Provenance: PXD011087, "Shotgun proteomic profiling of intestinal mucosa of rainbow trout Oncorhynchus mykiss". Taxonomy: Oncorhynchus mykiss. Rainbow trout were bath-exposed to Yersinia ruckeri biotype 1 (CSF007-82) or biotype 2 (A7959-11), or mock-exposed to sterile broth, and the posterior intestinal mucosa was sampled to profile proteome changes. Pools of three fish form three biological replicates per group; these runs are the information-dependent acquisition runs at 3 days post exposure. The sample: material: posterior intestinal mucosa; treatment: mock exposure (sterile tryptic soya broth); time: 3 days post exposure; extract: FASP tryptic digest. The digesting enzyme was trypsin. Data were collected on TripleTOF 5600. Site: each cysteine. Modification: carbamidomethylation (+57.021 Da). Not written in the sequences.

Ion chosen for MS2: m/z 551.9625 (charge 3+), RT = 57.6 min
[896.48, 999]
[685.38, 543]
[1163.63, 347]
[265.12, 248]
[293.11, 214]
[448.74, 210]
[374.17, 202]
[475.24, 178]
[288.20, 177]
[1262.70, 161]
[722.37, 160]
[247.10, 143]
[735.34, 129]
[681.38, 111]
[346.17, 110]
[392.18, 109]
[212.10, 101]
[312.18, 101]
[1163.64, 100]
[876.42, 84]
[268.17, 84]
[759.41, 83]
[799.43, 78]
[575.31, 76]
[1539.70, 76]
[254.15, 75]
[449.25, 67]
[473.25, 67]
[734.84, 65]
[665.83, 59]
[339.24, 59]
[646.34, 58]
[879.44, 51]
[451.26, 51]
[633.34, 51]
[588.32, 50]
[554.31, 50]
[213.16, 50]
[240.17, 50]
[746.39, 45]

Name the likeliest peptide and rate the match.
EYVVGPLPNPIYHR 0.99

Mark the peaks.
int PN at 212.10 | int VGP at 254.15 | a(2) at 265.12 | b(2) at 293.11 | y(2) at 312.18 | b(3)-H2O at 374.17 | b(3) at 392.18 | y(7)++ at 448.74 | y(3) at 475.24 | y(4) at 588.32 | y(12)++ at 681.38 | y(5) at 685.38 | y(6) at 799.43 | y(7)-NH3 at 879.44 | y(7) at 896.48 | y(10) at 1163.63 | y(11) at 1262.70

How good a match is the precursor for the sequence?
Since the calculated m/z is 551.9631, the error works out to -1.1 ppm.

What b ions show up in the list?
b2 and b3.